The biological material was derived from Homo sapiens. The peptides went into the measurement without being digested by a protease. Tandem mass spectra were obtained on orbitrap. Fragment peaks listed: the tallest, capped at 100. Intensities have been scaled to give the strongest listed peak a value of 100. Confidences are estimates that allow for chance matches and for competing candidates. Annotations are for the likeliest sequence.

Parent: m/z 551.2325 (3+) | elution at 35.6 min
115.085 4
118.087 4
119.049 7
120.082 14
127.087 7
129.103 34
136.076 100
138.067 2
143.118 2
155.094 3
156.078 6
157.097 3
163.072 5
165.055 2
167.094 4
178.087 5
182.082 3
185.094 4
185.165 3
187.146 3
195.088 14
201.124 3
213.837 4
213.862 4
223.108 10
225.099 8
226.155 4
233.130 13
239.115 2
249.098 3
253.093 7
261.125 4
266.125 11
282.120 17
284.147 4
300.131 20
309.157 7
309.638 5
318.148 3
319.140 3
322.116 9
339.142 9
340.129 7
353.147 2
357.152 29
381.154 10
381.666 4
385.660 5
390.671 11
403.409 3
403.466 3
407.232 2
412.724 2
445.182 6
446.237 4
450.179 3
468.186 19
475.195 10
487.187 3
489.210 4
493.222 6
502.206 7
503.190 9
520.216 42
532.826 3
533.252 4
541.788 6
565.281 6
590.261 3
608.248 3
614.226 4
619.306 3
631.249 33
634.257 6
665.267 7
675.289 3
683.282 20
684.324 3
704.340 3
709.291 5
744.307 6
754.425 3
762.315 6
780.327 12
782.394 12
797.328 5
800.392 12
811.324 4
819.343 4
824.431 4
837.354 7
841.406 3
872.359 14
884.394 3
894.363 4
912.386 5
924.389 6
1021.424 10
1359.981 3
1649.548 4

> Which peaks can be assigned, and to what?
163.072 = y2 +SG | 300.131 = y3 +H | 357.152 = y4 +G | 520.216 = y5 +Y | 683.282 = y6 +Y | 780.327 = y7 +P | 390.671 = y7^2+ | 837.354 = y8 +G | 924.389 = y9 +S | 503.190 = b4 | 631.249 = b5 +Q | 872.359 = b8 +PSG | 282.120 = y3-H2O | 339.142 = y4-H2O | 502.206 = y5-H2O | 665.267 = y6-H2O | 762.315 = y7-H2O | 381.666 = y7-H2O^2+ | 819.343 = y8-H2O | 614.226 = b5-NH3 | 797.328 = b7-H2O | 223.108 = a2 | 475.195 = a4 | 157.097 = int PS-CO | 167.094 = int GH-CO | 185.094 = int PS | 195.088 = int GH | 225.099 = int HS | 233.130 = int PY-CO | 253.093 = int DH | 261.125 = int PY | 266.125 = int HQ | 318.148 = int GPY | 322.116 = int SDH-H2O | 340.129 = int SDH | 381.154 = int DHQ | 445.182 = int YGHS | 468.186 = int SDHQ | 136.076 = imm Y

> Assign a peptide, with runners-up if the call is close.
1. YSDHQPSGPYYGHSG (confidence 99%)

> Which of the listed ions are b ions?
b4, b5 and b8.

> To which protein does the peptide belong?
Transcription factor SOX-10 (SOX10, P56693), residues 402 to 416.

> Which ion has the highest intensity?
m/z 136.076 is due to imm Y, that is, the immonium ion of tyrosine.

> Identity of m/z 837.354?
m/z 837.354 is identified as y8, representing the last 8 residues (GPYYGHSG), charge 1+.